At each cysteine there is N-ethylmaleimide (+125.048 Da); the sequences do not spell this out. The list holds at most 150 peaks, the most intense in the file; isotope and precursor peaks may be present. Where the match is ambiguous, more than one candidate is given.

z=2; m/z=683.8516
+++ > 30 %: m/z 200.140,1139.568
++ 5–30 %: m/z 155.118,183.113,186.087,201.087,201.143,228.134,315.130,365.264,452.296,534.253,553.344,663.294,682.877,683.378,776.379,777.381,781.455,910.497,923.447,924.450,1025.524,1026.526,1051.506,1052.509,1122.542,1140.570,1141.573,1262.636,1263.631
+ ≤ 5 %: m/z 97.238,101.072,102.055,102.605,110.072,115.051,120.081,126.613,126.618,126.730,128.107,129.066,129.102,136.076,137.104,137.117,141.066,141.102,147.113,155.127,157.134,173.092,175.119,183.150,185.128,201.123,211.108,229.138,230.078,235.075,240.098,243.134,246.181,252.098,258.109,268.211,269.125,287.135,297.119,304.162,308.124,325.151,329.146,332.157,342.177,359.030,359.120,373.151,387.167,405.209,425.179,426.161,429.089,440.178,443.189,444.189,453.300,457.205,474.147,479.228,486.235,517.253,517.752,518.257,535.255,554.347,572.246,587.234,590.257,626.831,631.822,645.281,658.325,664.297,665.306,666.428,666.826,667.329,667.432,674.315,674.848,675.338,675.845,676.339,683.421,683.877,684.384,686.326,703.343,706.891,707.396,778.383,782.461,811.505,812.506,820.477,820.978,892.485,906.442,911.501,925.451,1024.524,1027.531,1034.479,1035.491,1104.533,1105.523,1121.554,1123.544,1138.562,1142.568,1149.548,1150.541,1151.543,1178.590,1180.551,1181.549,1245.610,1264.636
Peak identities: 155.13: y1, 268.21: y2, 365.26: y3, 452.30: y4, 553.34: y5, 666.43: y6, 781.46: y7, 910.50: y8, 1025.52: y9, 1139.57: y10, 626.83: y11++, 228.13: b2, 342.18: b3, 457.21: b4, 137.12: y1-H2O, 892.49: y8-H2O, 1121.55: y10-H2O, 1122.54: y10-NH3, 211.11: b2-NH3, 325.15: b3-NH3, 440.18: b4-NH3, 200.14: a2, 674.85: prec-H2O++, 675.34: prec-NH3++, 230.08: internal-ND, 359.12: internal-NDE, 474.15: internal-NDED, 102.06: immonium E, 201.14: a2 M+1, 229.14: b2 M+1, 453.30: y4 M+1, 554.35: y5 M+1, 667.43: y6 M+1, 675.85: prec-NH3++ M+1, 782.46: y7 M+1, 911.50: y8 M+1, 1026.53: y9 M+1, 1027.53: y9 M+2, 1123.54: y10-NH3 M+1, 1140.57: y10 M+1, 1141.57: y10 M+2, 1142.57: y10 M+3
Peptide: NINDEDLTSPLK(+8)
ID confidence: almost certain
PTMs: a heavy SILAC label on K12 | Cleavages seen: 11 of 11 | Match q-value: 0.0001 | Protein's organism: Drosophila melanogaster | Stretches of unproven order: none

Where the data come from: Organism of origin: Drosophila melanogaster. Sample conditions: strain: S2R+; material: cells; silac mix: Hakai knockdown (heavy) vs lacZ control knockdown (light), forward. Proteins were subjected to digestion with trypsin. Acquisition: HCD on Q Exactive Plus.